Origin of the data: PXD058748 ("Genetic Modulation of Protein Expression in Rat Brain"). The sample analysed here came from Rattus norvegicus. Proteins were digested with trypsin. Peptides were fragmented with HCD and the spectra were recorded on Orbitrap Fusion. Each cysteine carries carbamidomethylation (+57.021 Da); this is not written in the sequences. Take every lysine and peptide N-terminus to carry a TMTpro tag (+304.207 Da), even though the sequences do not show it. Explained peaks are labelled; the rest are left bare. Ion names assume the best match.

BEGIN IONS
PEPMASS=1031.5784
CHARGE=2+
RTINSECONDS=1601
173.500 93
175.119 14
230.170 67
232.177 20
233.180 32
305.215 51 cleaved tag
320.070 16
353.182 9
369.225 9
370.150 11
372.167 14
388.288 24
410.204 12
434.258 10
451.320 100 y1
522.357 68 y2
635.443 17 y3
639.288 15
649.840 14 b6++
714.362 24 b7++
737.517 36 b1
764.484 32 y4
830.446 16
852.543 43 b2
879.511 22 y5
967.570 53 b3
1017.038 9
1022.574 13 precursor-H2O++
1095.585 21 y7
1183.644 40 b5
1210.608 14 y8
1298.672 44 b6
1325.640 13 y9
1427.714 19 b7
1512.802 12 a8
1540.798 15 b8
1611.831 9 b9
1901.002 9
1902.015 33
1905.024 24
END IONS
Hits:
1. KDDTDDEIAK 99%
PTMs: only the fixed ones
Formula: C70[13C]21H151N15[15N]6O31
Monoisotopic mass: 2061.1412 Da
Error: +0.5 ppm
Explained intensity: 60%
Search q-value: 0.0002
Protein's organism: Rattus norvegicus
Precursor neutral mass: 2061.142 Da